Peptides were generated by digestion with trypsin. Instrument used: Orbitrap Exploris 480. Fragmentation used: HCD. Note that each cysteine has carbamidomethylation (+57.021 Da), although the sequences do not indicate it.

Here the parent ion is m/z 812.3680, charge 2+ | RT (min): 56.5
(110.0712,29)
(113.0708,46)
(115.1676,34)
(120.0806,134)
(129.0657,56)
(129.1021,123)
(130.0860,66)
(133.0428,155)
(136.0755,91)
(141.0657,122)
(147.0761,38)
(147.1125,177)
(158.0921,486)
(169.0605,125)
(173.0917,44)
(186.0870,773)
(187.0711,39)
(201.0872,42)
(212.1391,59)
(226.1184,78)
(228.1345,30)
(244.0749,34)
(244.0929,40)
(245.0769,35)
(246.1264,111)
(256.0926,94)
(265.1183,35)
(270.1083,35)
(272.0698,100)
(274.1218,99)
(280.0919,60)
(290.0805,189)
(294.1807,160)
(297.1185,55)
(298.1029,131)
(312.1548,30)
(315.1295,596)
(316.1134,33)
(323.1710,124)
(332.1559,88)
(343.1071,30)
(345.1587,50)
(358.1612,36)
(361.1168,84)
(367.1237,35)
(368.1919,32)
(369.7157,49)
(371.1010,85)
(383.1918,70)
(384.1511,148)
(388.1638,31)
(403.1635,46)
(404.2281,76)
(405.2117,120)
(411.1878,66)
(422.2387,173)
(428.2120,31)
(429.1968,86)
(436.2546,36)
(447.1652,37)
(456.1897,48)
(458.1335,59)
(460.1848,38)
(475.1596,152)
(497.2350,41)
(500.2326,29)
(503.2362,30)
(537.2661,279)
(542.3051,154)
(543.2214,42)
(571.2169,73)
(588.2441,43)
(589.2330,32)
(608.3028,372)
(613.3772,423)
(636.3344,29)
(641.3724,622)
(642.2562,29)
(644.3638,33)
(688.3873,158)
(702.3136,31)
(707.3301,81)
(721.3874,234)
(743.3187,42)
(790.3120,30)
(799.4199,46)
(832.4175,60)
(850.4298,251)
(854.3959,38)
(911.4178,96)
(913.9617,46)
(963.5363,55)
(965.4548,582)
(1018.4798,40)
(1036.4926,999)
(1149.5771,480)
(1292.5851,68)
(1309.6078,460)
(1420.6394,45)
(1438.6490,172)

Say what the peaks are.
147.1125 y1 +K, 294.1807 y2 +F, 422.2387 y3 +Q, 537.2661 y4 +D, 608.3028 y5 +A, 721.3874 y6 +L, 850.4298 y7 +E, 965.4548 y8 +D, 1036.4926 y9 +A, 1149.5771 y10 +L, 1309.6078 y11 +C, 1438.6490 y12 +E, 186.0870 b2 +NA, 315.1295 b3 +E, 475.1596 b4 +C, 588.2441 b5 +L, 129.1021 y1-H2O, 130.0860 y1-NH3, 404.2281 y3-H2O, 405.2117 y3-NH3, 832.4175 y7-H2O, 1018.4798 y9-H2O, 1292.5851 y11-NH3, 1420.6394 y12-H2O, 169.0605 b2-NH3, 297.1185 b3-H2O, 298.1029 b3-NH3, 458.1335 b4-NH3, 571.2169 b5-NH3, 642.2562 b6-NH3, 158.0921 a2, 447.1652 a4, 173.0917 int. AE-CO, 187.0711 int. AD, 201.0872 int. AE, 244.0929 int. DQ, 245.0769 int. DE, 246.1264 int. CL-CO, 272.0698 int. EC-H2O, 274.1218 int. CL, 290.0805 int. EC, 316.1134 int. ADE, 343.1071 int. AEC-H2O, 345.1587 int. CLA, 358.1612 int. DEL, 361.1168 int. AEC, 403.1635 int. ECL, 428.2120 int. LADQ, 429.1968 int. LADE, 460.1848 int. CLAD, 120.0806 imm(F), 133.0428 imm(C(cam))

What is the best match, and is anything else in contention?
NAECLADELADQFK - 0.99

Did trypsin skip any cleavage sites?
No.

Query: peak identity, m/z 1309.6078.
That peak, m/z 1309.6078, is y11: the last 11 residues (CLADELADQFK), charge 1+.

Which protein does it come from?
Uncharacterized GPI-anchored protein At3g06035 (LOC107891966, A0A1U8I2D5, Gossypium hirsutum), residues 55 to 68; number of other genes with the same peptide: 8.